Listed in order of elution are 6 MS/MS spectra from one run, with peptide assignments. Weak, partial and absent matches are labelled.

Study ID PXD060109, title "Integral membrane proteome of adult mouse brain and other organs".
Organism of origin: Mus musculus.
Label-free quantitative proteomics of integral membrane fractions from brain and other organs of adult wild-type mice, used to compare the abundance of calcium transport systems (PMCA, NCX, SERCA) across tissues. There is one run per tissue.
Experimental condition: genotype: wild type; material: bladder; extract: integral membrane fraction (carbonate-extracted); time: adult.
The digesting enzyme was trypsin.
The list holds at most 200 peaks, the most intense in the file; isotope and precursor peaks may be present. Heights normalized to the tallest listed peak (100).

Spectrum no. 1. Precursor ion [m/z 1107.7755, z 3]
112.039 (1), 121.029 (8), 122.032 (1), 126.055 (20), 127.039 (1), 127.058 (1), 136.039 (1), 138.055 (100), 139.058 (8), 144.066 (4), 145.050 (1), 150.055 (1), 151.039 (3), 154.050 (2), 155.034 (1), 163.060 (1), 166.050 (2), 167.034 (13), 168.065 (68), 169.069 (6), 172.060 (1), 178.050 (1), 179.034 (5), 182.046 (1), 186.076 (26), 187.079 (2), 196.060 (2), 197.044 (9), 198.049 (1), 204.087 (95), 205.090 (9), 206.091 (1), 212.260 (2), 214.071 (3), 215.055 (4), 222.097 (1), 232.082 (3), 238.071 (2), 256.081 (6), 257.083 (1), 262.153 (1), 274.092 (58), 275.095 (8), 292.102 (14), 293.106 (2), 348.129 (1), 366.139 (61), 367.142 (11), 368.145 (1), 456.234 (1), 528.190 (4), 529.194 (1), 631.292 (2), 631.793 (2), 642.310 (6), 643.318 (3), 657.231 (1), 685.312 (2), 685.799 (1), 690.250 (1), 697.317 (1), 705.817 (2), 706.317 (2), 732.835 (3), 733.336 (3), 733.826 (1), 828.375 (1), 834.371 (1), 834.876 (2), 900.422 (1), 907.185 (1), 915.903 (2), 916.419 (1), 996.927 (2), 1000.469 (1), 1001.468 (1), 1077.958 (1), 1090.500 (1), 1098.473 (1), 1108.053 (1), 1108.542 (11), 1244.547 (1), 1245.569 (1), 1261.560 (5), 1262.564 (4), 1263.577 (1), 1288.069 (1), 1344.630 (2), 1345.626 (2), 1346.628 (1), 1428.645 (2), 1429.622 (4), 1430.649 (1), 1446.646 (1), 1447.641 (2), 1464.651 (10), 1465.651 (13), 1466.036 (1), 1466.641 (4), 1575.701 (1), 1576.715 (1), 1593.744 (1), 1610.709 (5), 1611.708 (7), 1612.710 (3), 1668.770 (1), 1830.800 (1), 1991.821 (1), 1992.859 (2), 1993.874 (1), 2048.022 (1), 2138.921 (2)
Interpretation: N(+2059.73)FTAADWGHSR
Est. probability: 90%
Other possibilities: none
Mods: an N-glycan of composition HexNAc4Hex5Fuc1NeuAc1 on N1
Chemical formula: C134H205N23O74
Monoisotopic mass: 3320.2985 Da
Share of listed intensity explained: 76%
Backbone bonds with an ion: 3 of 10
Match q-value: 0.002
Residues whose order the peaks leave open: N1-F2, T3-A4, A5-D6, W7-R11
Peak annotations:
642.310 → y5
828.375 → y7
1000.469 → y9
138.055 → HexNAc fragment oxonium
144.066 → HexNAc fragment oxonium
168.065 → HexNAc-2H2O oxonium
186.076 → HexNAc-H2O oxonium
204.087 → HexNAc oxonium
274.092 → NeuAc-H2O oxonium
292.102 → NeuAc oxonium
366.139 → HexHexNAc oxonium
528.190 → Hex2HexNAc oxonium
631.292 → Y0²⁺
732.835 → Y1²⁺
1261.560 → Y0
1464.651 → Y1
1610.709 → Y1+Fuc
139.058 → HexNAc fragment oxonium iso1
169.069 → HexNAc-2H2O oxonium iso1
187.079 → HexNAc-H2O oxonium iso1
205.090 → HexNAc oxonium iso1
206.091 → HexNAc oxonium iso2
275.095 → NeuAc-H2O oxonium iso1
293.106 → NeuAc oxonium iso1
367.142 → HexHexNAc oxonium iso1
368.145 → HexHexNAc oxonium iso2
529.194 → Hex2HexNAc oxonium iso1
631.793 → Y0²⁺ iso1
643.318 → y5 iso1
733.336 → Y1²⁺ iso1
1001.468 → y9 iso1
1262.564 → Y0 iso1
1263.577 → Y0 iso2
1465.651 → Y1 iso1
1611.708 → Y1+Fuc iso1
1612.710 → Y1+Fuc iso2

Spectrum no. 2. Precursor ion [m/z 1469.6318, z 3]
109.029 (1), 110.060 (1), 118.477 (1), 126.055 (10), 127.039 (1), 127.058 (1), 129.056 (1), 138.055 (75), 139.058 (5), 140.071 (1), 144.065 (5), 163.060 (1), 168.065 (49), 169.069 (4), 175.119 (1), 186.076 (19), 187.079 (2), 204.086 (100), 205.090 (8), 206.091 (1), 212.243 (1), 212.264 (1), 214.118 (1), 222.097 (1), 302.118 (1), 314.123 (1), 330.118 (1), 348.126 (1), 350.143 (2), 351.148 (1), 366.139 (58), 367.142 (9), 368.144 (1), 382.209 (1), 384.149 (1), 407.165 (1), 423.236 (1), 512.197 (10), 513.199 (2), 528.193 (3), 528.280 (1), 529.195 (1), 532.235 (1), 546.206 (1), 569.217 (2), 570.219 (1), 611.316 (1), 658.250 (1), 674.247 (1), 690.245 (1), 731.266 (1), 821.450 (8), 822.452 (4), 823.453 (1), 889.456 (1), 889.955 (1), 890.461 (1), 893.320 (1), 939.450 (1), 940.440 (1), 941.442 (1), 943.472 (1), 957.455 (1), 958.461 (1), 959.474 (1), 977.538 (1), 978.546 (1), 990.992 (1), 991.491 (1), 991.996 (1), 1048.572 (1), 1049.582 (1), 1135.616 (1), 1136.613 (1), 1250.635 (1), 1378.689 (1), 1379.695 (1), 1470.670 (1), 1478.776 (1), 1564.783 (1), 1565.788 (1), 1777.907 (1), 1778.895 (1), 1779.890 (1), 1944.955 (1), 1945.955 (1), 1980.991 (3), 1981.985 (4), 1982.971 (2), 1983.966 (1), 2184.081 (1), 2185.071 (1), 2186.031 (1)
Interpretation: not identified

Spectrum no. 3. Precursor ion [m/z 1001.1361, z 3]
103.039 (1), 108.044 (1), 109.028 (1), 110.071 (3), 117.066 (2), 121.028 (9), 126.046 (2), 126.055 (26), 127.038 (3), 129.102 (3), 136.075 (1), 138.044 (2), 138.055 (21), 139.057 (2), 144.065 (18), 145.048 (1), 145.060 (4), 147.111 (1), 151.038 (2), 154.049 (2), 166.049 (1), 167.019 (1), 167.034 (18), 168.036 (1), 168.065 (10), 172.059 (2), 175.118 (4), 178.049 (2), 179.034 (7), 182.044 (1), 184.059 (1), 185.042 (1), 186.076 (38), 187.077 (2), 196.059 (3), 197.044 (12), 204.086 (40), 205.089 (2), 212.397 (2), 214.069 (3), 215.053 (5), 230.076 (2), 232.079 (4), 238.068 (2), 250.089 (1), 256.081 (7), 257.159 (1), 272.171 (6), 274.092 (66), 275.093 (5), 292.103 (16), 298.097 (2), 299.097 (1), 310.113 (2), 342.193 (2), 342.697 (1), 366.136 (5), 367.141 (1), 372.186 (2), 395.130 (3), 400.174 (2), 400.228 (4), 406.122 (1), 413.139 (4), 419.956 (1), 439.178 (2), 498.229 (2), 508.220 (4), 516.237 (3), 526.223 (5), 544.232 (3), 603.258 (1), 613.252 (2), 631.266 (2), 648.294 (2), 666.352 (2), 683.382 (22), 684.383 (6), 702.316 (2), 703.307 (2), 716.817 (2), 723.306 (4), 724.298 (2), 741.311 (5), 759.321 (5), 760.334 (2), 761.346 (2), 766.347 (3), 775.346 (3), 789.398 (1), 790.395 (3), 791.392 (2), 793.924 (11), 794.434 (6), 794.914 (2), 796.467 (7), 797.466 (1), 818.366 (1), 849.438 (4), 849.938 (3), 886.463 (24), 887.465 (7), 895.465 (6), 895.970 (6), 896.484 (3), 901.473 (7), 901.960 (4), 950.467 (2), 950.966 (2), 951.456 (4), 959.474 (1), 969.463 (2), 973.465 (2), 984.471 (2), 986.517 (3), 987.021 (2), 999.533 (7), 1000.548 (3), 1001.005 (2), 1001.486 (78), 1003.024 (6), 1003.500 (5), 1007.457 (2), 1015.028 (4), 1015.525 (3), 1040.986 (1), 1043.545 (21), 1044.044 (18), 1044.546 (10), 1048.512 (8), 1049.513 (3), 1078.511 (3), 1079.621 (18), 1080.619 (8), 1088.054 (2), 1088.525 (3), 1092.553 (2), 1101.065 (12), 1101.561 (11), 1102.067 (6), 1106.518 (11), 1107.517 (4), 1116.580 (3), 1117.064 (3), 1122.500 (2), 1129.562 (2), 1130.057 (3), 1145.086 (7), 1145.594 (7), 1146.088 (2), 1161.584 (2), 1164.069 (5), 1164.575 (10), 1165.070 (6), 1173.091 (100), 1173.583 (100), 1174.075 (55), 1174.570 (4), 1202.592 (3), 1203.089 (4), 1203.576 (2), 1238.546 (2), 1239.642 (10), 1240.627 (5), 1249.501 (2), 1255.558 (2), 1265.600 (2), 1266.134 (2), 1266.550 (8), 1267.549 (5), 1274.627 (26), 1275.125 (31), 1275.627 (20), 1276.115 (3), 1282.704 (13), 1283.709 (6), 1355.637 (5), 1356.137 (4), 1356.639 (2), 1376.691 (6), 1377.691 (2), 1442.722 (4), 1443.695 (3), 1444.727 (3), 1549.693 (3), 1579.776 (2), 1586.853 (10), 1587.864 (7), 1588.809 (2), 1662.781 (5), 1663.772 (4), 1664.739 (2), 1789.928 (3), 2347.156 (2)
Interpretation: SGDGGGLSQPLHC(+57.02)PSVLPSVQPR with O-linked sugar of composition HexNAc1Hex1NeuAc1 (+656.228 Da); the site is not settled
Est. probability: 90%
Other possibilities: none
Peak annotations:
175.118 → y1
272.171 → y2
400.228 → y3
683.382 → y6
796.467 → y7
1079.621 → y10
1239.642 → y11
1376.691 → y12
1586.853 → y14
793.924 → y14²⁺
901.473 → y16²⁺
986.517 → y18²⁺
1015.028 → y19²⁺
1043.545 → y20²⁺
1101.065 → y21²⁺
1129.562 → y22²⁺
145.060 → b2
544.232 → b7
631.266 → b8
759.321 → b9
969.463 → b11
1106.518 → b12
1266.550 → b13
1549.693 → b16
775.346 → b16²⁺
1662.781 → b17
849.438 → y15-NH3²⁺
1092.553 → y21-NH3²⁺
413.139 → b6-H2O
526.223 → b7-H2O
613.252 → b8-H2O
741.311 → b9-H2O
951.456 → b11-H2O
1088.525 → b12-H2O
716.817 → b15-H2O²⁺
766.347 → b16-H2O²⁺
516.237 → a7
1238.546 → a13
138.055 → HexNAc fragment oxonium
144.065 → HexNAc fragment oxonium
168.065 → HexNAc-2H2O oxonium
186.076 → HexNAc-H2O oxonium
204.086 → HexNAc oxonium
274.092 → NeuAc-H2O oxonium
292.103 → NeuAc oxonium
366.136 → HexHexNAc oxonium
1173.091 → Y0²⁺
1274.627 → Y1²⁺
230.076 → int. GDG
298.097 → int. HC(+57.02)
110.071 → immonium H
139.057 → HexNAc fragment oxonium iso1
187.077 → HexNAc-H2O oxonium iso1
205.089 → HexNAc oxonium iso1
275.093 → NeuAc-H2O oxonium iso1
367.141 → HexHexNAc oxonium iso1
684.383 → y6 iso1
797.466 → y7 iso1
849.938 → y15-NH3²⁺ iso1
987.021 → y18²⁺ iso1
1015.525 → y19²⁺ iso1
1044.044 → y20²⁺ iso1
1044.546 → y20²⁺ iso2
1080.619 → y10 iso1
1101.561 → y21²⁺ iso1
1102.067 → y21²⁺ iso2
1107.517 → b12 iso1
1130.057 → y22²⁺ iso1
1173.583 → Y0²⁺ iso1
1174.075 → Y0²⁺ iso2
1174.570 → Y0²⁺ iso3
1267.549 → b13 iso1
1275.125 → Y1²⁺ iso1
1275.627 → Y1²⁺ iso2
1377.691 → y12 iso1
1587.864 → y14 iso1
1663.772 → b17 iso1

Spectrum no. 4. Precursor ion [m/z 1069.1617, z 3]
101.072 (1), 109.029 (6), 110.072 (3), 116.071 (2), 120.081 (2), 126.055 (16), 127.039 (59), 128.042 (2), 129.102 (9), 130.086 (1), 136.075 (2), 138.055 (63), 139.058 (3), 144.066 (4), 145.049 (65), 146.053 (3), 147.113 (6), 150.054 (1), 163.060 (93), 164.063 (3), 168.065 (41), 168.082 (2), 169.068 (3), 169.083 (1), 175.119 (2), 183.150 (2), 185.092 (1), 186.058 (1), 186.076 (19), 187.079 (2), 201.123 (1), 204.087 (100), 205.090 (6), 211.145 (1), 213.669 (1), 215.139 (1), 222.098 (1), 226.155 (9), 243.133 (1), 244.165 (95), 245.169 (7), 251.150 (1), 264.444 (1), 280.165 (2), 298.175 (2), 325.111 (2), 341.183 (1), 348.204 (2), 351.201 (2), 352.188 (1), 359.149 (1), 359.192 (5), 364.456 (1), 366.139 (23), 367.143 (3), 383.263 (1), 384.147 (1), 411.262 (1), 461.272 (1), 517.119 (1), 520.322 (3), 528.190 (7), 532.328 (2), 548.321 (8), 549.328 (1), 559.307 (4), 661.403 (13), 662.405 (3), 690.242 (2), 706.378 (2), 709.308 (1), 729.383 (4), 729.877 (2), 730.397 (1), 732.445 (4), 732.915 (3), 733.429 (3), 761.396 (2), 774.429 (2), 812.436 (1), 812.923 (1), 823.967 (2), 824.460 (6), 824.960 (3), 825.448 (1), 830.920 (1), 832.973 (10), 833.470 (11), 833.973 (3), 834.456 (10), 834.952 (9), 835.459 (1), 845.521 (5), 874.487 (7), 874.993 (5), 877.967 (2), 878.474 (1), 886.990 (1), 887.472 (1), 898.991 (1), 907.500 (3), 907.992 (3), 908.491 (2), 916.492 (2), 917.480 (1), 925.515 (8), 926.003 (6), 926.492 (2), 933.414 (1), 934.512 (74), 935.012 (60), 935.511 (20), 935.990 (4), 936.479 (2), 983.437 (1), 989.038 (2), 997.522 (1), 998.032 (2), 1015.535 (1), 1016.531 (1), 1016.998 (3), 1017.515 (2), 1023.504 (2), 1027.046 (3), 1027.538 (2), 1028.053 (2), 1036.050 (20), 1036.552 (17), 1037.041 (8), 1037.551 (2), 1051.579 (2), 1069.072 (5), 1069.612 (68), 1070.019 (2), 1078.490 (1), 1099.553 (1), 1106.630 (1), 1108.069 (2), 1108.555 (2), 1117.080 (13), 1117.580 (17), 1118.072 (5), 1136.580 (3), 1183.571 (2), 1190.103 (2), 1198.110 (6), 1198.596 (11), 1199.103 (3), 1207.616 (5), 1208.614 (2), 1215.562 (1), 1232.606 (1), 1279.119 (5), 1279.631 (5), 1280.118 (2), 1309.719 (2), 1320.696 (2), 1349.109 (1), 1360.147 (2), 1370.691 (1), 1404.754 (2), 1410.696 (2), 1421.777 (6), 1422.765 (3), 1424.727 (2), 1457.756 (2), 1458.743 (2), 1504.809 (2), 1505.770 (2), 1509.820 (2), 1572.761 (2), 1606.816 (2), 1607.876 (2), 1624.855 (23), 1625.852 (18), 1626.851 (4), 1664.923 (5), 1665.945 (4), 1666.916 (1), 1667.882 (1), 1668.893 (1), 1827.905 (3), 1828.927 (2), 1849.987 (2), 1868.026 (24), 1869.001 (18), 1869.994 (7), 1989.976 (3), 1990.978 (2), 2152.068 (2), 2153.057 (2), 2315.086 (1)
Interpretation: LSPIHIALN(+1540.53)FSLDPK
Est. probability: 90%
Other possibilities: none
Mods: an N-glycan of composition HexNAc2Hex7 on N9
Chemical formula: C136H221N21O66
Monoisotopic mass: 3204.4583 Da
Share of listed intensity explained: 54%
Backbone bonds with an ion: 11 of 14
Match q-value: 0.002
Residues whose order the peaks leave open: L1-S2, I4-H5, S11-L12
Peak annotations:
147.113 → y1
244.165 → y2
359.192 → y3
559.307 → y5
706.378 → y6
732.915 → y13²⁺
298.175 → b3
548.321 → b5
661.403 → b6
732.445 → b7
845.521 → b8
1421.777 → b13
129.102 → y1-H2O
130.086 → y1-NH3
226.155 → y2-H2O
341.183 → y3-H2O
280.165 → b3-H2O
1404.754 → b13-NH3
520.322 → a5
138.055 → HexNAc fragment oxonium
144.066 → HexNAc fragment oxonium
168.065 → HexNAc-2H2O oxonium
186.076 → HexNAc-H2O oxonium
204.087 → HexNAc oxonium
366.139 → HexHexNAc oxonium
528.190 → Hex2HexNAc oxonium
832.973 → Y0²⁺
934.512 → Y1²⁺
1036.050 → Y2²⁺
1117.080 → Y3²⁺
1198.110 → Y4²⁺
1279.119 → Y5²⁺
1664.923 → Y0
1868.026 → Y1
183.150 → int. PI-CO
185.092 → int. SP
201.123 → int. SL
211.145 → int. PI
251.150 → int. IH
348.204 → int. PIH
110.072 → immonium H
120.081 → immonium F
139.058 → HexNAc fragment oxonium iso1
169.068 → HexNAc-2H2O oxonium iso1
187.079 → HexNAc-H2O oxonium iso1
205.090 → HexNAc oxonium iso1
245.169 → y2 iso1
367.143 → HexHexNAc oxonium iso1
549.328 → b5 iso1
662.405 → b6 iso1
833.470 → Y0²⁺ iso1
833.973 → Y0²⁺ iso2
935.012 → Y1²⁺ iso1
935.511 → Y1²⁺ iso2
1036.552 → Y2²⁺ iso1
1117.580 → Y3²⁺ iso1
1118.072 → Y3²⁺ iso2
1279.631 → Y5²⁺ iso1

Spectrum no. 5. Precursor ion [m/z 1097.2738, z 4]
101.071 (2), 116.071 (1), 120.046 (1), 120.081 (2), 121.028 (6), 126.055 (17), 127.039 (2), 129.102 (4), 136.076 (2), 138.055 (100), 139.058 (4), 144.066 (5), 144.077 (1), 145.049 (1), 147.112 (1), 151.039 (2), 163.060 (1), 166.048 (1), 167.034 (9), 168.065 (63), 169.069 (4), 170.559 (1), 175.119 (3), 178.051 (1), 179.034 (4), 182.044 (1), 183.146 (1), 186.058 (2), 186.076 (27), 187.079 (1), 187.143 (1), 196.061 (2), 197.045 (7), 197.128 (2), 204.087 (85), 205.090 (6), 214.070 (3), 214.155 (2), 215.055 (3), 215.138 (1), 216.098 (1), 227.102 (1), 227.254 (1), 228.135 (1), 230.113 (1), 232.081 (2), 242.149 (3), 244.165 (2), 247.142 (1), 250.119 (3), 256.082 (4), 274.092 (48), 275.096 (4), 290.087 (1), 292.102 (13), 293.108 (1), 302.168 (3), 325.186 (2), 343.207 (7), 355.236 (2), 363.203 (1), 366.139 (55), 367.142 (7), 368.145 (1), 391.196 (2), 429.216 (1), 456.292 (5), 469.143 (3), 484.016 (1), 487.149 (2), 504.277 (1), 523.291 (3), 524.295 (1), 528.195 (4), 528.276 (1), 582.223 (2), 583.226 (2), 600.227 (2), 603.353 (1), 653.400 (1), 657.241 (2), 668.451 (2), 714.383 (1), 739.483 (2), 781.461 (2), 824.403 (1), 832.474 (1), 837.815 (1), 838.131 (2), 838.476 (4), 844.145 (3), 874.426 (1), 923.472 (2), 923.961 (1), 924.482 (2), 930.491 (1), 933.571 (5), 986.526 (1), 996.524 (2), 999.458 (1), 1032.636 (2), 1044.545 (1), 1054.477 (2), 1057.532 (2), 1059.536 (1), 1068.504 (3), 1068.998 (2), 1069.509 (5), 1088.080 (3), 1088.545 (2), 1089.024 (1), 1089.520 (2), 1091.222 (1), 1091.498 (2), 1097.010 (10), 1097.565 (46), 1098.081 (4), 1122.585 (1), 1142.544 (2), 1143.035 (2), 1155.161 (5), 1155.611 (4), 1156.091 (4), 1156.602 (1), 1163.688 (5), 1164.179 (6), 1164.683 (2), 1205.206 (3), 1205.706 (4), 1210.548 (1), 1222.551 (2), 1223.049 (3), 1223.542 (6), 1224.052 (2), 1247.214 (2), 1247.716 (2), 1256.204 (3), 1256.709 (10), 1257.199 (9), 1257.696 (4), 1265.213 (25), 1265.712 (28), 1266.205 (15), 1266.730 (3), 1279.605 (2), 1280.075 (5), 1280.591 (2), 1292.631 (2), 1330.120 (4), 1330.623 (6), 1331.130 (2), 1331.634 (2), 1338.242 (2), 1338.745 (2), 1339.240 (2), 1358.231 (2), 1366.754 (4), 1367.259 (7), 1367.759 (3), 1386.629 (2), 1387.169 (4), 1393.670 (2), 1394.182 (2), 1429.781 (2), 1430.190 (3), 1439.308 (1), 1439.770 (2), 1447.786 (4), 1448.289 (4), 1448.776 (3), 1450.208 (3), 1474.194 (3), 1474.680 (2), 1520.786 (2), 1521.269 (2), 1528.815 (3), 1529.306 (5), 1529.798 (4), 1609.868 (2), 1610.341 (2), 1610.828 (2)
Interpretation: QLINALQIN(+2059.73)NTAVGHALVLPAR
Est. probability: 90%
Other possibilities: none
Mods: an N-glycan of composition HexNAc4Hex5Fuc1NeuAc1 on N9
Chemical formula: C182H305N37O86
Monoisotopic mass: 4385.0630 Da
Share of listed intensity explained: 61%
Backbone bonds with an ion: 10 of 21
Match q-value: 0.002
Residues whose order the peaks leave open: Q1-L2, N4-Q7, I8-A12, G14-H15, L17-V18, P20-A21
Peak annotations:
175.119 → y1
343.207 → y3
456.292 → y4
668.451 → y6
739.483 → y7
933.571 → y9
1032.636 → y10
242.149 → b2
355.236 → b3
781.461 → b7
523.291 → b5-NH3
101.071 → a1
214.155 → a2
138.055 → HexNAc fragment oxonium
144.066 → HexNAc fragment oxonium
168.065 → HexNAc-2H2O oxonium
186.076 → HexNAc-H2O oxonium
204.087 → HexNAc oxonium
274.092 → NeuAc-H2O oxonium
292.102 → NeuAc oxonium
366.139 → HexHexNAc oxonium
528.195 → Hex2HexNAc oxonium
657.241 → HexHexNAcNeuAc oxonium
1163.688 → Y0²⁺
1265.213 → Y1²⁺
1338.242 → Y1+Fuc²⁺
1366.754 → Y2²⁺
1439.770 → Y2+Fuc²⁺
1447.786 → Y3²⁺
1528.815 → Y4²⁺
216.098 → int. NT
228.135 → int. IN
139.058 → HexNAc fragment oxonium iso1
169.069 → HexNAc-2H2O oxonium iso1
187.079 → HexNAc-H2O oxonium iso1
205.090 → HexNAc oxonium iso1
275.096 → NeuAc-H2O oxonium iso1
293.108 → NeuAc oxonium iso1
367.142 → HexHexNAc oxonium iso1
368.145 → HexHexNAc oxonium iso2
524.295 → b5-NH3 iso1
1164.179 → Y0²⁺ iso1
1164.683 → Y0²⁺ iso2
1265.712 → Y1²⁺ iso1
1266.205 → Y1²⁺ iso2
1338.745 → Y1+Fuc²⁺ iso1
1339.240 → Y1+Fuc²⁺ iso2
1367.259 → Y2²⁺ iso1
1367.759 → Y2²⁺ iso2
1448.289 → Y3²⁺ iso1
1529.306 → Y4²⁺ iso1
1529.798 → Y4²⁺ iso2

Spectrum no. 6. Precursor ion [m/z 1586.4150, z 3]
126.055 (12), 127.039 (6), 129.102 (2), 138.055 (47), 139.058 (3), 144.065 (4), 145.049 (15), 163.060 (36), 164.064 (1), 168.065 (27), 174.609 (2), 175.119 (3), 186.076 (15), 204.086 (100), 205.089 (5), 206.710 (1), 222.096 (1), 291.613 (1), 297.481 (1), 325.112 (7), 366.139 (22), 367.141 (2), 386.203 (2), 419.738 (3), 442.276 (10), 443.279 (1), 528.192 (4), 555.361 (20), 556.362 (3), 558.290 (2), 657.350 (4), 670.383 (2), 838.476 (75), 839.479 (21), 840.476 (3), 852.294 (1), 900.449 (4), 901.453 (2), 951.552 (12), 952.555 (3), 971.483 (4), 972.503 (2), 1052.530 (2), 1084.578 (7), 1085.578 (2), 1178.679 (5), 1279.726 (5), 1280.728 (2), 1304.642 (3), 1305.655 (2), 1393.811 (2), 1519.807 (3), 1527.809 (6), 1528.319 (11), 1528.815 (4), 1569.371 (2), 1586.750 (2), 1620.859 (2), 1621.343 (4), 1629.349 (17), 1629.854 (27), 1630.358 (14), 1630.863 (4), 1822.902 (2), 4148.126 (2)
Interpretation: KAADTAVGWALGYMLN(+1702.58)LTNLIPADLPGLR
Est. probability: 90%
Other possibilities: none
Mods: an N-glycan of composition HexNAc2Hex8 on N16
Chemical formula: C203H330N38O89S
Monoisotopic mass: 4756.2186 Da
Share of listed intensity explained: 83%
Backbone bonds with an ion: 15 of 28
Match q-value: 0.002
Residues whose order the peaks leave open: K1-D4, T5-A6, G8-W9, G12-Y13, M14-L17, N19-L20, P22-A23, P26-L28
Peak annotations:
175.119 → y1
442.276 → y4
555.361 → y5
670.383 → y6
838.476 → y8
419.738 → y8²⁺
951.552 → y9
1178.679 → y11
1279.726 → y12
386.203 → b4
558.290 → b6
657.350 → b7
900.449 → b9
971.483 → b10
1084.578 → b11
1304.642 → b13
1052.530 → b20²⁺
138.055 → HexNAc fragment oxonium
144.065 → HexNAc fragment oxonium
168.065 → HexNAc-2H2O oxonium
186.076 → HexNAc-H2O oxonium
204.086 → HexNAc oxonium
366.139 → HexHexNAc oxonium
528.192 → Hex2HexNAc oxonium
1527.809 → Y0²⁺
1629.349 → Y1²⁺
139.058 → HexNAc fragment oxonium iso1
205.089 → HexNAc oxonium iso1
367.141 → HexHexNAc oxonium iso1
443.279 → y4 iso1
556.362 → y5 iso1
839.479 → y8 iso1
840.476 → y8 iso2
901.453 → b9 iso1
952.555 → y9 iso1
1085.578 → b11 iso1
1280.728 → y12 iso1
1305.655 → b13 iso1
1528.319 → Y0²⁺ iso1
1528.815 → Y0²⁺ iso2
1629.854 → Y1²⁺ iso1
1630.358 → Y1²⁺ iso2
1630.863 → Y1²⁺ iso3